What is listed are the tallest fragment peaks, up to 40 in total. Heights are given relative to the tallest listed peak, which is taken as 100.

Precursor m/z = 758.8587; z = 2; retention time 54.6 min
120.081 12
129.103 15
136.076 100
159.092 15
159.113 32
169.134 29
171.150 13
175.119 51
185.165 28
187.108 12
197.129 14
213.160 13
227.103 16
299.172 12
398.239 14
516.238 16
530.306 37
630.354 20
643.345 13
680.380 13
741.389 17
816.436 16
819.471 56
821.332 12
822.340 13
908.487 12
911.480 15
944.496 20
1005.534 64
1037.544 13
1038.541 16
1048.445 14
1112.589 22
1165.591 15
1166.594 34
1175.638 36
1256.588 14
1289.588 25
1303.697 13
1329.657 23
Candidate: PVTAEM[Oxidation]GWLPEDR
ID confidence: 0.30
Observed mass: 1515.703 Da
Fragment annotation: 159.092 [immonium W]; 169.134 [a2]; 175.119 [y1]; 197.129 [b2]; 516.238 [y4]; 1256.588 [y11-CH4SO]

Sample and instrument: enzyme=trypsin. How were the spectra acquired? On Orbitrap Exploris 480, using HCD.